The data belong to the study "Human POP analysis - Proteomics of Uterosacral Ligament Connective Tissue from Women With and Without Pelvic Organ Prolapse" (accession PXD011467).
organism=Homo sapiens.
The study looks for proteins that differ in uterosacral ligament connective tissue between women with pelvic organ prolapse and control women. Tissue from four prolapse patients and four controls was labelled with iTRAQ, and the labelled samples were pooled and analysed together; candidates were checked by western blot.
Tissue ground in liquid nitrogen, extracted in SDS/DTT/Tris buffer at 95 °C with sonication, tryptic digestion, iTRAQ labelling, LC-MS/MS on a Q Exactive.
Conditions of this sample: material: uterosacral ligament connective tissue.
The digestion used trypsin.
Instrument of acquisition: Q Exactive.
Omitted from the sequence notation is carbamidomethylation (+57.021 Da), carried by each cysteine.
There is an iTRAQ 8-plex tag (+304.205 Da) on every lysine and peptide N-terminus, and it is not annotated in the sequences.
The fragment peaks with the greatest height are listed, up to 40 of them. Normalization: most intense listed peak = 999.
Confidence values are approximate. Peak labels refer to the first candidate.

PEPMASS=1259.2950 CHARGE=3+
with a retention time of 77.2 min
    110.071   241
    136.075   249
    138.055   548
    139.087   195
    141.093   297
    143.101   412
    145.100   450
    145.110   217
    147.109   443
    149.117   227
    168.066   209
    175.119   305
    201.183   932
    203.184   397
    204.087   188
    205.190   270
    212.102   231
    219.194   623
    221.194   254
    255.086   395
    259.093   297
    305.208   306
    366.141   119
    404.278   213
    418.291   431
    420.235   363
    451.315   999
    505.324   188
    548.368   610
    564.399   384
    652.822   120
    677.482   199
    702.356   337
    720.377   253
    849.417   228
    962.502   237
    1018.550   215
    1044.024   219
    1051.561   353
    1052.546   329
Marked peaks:
  451.315 y1+ +K
  564.399 y2+ +L
  677.482 y3+ +L
  720.377 b4+
  849.417 b5+ +E
  962.502 b6+ +L
  136.075 immonium Y
  305.208 tag ion
Putative IDs:
1. NSVDELNNNVEAVSQTSSSSFQYMYLLK | 0.60
2. something else | 0.40